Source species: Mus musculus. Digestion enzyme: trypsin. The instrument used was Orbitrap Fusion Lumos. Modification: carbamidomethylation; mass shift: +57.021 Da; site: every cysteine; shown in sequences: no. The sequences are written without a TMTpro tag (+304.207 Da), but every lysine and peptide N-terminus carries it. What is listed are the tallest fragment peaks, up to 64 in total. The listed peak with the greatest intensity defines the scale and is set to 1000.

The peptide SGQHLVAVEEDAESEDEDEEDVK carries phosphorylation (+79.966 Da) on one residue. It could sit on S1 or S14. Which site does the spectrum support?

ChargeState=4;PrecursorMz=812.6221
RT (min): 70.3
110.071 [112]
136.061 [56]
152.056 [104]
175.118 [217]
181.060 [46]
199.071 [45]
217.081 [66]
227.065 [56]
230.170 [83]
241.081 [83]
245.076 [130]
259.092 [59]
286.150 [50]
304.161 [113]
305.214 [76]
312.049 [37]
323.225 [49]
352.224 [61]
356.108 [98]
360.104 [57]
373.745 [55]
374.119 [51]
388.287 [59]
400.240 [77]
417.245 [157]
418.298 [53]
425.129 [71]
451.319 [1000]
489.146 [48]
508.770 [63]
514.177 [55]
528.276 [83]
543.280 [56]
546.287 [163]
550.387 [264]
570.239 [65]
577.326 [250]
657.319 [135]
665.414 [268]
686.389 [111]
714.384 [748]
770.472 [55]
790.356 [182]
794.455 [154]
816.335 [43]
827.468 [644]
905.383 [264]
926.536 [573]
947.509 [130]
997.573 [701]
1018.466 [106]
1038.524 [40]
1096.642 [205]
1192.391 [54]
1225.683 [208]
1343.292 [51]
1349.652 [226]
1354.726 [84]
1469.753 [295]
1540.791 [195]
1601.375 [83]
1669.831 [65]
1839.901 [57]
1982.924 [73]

S14, not S1, is consistent with b4 at 714.384, b5 at 827.468 and b7 at 997.573. Modification site S14, peptide SGQHLVAVEEDAES[Phospho]EDEDEEDVK.

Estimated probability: 0.99
Identified fragments: y1 +K at 451.32 | y2 +V at 550.39 | y3 +D at 665.41 | y4 +E at 794.46 | y6 +DE at 1038.52 | b3 +SGQ at 577.33 | b4 +H at 714.38 | b5 +L at 827.47 | b6 +V at 926.54 | b7 +A at 997.57 | b8 +V at 1096.64 | b9 +E at 1225.68 | b10 +E at 1354.73 | b11 +D at 1469.75 | b12 +A at 1540.79 | b13 +E at 1669.83 | b16-H3PO4 at 1982.92 | a4 at 686.39 | int ED-CO at 217.08 | int ED-H2O at 227.07 | int EE-H2O at 241.08 | int ED at 245.08 | int EE at 259.09 | int EED-H2O at 356.11 | int DED at 360.10 | int EED at 374.12 | int EDED at 489.15 | Imm-H at 110.07 | tag ion at 305.21